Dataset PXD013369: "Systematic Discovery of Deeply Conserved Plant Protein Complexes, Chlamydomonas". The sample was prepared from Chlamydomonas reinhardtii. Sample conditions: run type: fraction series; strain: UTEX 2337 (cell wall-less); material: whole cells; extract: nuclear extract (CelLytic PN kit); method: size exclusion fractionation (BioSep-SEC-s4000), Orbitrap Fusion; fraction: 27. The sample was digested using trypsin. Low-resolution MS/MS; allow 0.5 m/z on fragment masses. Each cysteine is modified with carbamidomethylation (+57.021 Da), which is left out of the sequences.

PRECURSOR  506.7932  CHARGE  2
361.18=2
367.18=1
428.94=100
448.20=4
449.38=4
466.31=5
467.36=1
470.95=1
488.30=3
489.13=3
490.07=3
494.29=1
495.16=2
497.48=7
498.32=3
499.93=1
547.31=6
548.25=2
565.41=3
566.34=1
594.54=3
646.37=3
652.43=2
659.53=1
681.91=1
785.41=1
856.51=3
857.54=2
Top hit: GVPLVVSEGR (firm, 99%)
Modifications: none
Protein: ATP-dependent helicase HrpB (CHLRE_01g024251v5, A0A2K3E6A8)
Protein positions: 309-318
Species: Chlamydomonas reinhardtii
Peak assignments: y3 361.18 | y4 448.20 | y6 646.37 | y8 856.51 | y8++ 428.94 | b5 466.31 | b6 565.41 | b7 652.43 | b5 isotope 467.36 | b6 isotope 566.34 | y8 isotope 857.54